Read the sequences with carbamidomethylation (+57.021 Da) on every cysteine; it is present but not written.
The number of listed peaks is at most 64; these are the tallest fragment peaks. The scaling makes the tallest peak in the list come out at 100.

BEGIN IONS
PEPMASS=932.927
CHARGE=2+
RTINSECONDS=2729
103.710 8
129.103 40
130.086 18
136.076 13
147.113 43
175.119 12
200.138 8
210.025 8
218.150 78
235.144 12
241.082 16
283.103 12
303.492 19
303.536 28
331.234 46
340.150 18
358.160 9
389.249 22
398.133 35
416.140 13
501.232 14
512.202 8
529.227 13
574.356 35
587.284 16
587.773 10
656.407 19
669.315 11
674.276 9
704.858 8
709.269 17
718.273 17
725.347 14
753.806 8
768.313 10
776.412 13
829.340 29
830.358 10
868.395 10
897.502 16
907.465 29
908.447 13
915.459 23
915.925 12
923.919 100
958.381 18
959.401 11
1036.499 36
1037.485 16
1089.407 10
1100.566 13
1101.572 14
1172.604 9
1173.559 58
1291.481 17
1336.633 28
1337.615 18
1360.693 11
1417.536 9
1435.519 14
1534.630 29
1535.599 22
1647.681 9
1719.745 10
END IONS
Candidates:
  EGNDLYHEMSDSGVIAK (prob. 99%)
Modified residues: none
Chemical formula: C78H121N21O30S
Calculated mass: 1863.8309 Da
Explained intensity: 66%
Bond coverage: 12 of 16
Protein: ATP synthase subunit beta (atpD, A0ABT6TWT1)
Peaks accounted for: y1 +K (147.113) | y2 +A (218.150) | y3 +I (331.234) | y6 +SGV (574.356) | y8 +SD (776.412) | y9 +M (907.465) | y10 +E (1036.499) | y11 +H (1173.559) | y11^2 (587.284) | y12 +Y (1336.633) | y13^2 +L (725.347) | y16^2 +GND (868.395) | b4 (416.140) | b5 +L (529.227) | b7 +YH (829.340) | b8 +E (958.381) | b11 +MSD (1291.481) | b13 +SG (1435.519) | b13^2 (718.273) | b14 +V (1534.630) | b15 +I (1647.681) | y1-H2O (129.103) | y1-NH3 (130.086) | y2-H2O (200.138) | b3-H2O (283.103) | b4-H2O (398.133) | b5-NH3 (512.202) | b6-H2O (674.276) | b13-H2O (1417.536) | b13-H2O^2 (709.269) | a5 (501.232) | parent-H2O^2 (923.919) | Imm-Y (136.076)

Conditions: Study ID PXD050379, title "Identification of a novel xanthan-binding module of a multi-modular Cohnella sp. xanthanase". In terms of species, the sample is from Cohnella sp. Culture supernatants in LDS buffer, short NuPAGE run, in-gel trypsin digestion; nanoLC C18 110 min gradient on Q Exactive HF-X, positive DDA HCD; MaxQuant LFQ. Recorded for this sample: strain: 56 VKM B-36720; genome: JAZDQE000000000; material: culture supernatant (secretome); extract: in-gel tryptic digest. Digestion was done with trypsin. Ions fragmented via HCD.